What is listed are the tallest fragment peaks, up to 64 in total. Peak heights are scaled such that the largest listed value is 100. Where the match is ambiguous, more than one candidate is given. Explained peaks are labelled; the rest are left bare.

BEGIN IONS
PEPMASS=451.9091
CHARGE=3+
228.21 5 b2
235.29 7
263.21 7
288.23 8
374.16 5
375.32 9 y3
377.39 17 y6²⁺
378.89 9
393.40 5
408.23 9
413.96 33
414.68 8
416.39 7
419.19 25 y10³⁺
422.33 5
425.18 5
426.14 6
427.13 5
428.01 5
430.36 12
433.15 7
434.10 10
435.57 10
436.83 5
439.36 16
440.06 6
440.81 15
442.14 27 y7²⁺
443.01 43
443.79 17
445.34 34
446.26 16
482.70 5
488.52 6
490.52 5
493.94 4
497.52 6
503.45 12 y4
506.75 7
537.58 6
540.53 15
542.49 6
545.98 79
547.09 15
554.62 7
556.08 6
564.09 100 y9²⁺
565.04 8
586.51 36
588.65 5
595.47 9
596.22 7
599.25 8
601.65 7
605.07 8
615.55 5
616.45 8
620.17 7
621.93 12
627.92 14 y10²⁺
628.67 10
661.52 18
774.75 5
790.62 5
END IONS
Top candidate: VKDEELHQLSR [99%]
Mods: none
Mass error: +0.5 ppm
Share of listed intensity explained: 25%
Neutral mass: 1352.705 Da
Order not shown by the fragments: D3-E4, L6-H7, L9-R11

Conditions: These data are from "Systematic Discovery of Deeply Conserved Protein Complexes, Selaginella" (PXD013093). Derived from Selaginella moellendorffii. Conditions of this sample: run type: fraction series; material: green tissue; extract: native protein extract, size exclusion chromatography; fraction: SEC fraction 12. The protease here was trypsin. Note that the instrument was Orbitrap Fusion Lumos. Fragments were measured at unit resolution, so match them within 0.5 m/z.